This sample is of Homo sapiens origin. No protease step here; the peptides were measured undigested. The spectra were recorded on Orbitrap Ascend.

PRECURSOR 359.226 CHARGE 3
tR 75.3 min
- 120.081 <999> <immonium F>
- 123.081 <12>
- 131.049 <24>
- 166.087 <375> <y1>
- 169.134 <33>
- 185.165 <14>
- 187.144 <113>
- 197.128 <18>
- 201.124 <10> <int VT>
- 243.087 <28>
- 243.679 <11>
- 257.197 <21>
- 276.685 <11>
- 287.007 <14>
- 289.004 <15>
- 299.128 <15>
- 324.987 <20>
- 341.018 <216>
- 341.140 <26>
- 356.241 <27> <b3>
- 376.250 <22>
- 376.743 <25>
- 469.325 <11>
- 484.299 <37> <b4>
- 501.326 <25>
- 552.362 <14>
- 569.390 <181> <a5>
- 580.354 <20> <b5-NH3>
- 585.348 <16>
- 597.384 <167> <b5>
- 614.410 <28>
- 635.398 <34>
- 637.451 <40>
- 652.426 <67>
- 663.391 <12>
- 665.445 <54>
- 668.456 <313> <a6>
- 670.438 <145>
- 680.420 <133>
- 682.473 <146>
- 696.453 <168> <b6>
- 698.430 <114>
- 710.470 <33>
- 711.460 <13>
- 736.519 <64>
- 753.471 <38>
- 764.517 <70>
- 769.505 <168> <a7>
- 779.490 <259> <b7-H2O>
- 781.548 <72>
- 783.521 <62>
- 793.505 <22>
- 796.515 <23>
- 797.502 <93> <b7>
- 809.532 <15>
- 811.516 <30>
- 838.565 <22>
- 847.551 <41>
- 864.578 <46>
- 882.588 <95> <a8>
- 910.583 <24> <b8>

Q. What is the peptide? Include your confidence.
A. AKRQLVTLF (0.99)

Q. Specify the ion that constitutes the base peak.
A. The peak at m/z 120.081 is assigned to immonium F, which represents the immonium ion of phenylalanine.

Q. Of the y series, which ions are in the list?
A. y1.

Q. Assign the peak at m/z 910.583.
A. The peak at m/z 910.583 is assigned to b8, which represents the first 8 residues (AKRQLVTL), charge 1+.

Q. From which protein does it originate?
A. Serine/threonine-protein phosphatase PP1-alpha catalytic subunit (PPP1CA, P62136), residues 259 to 267; number of other genes with the same peptide: 2.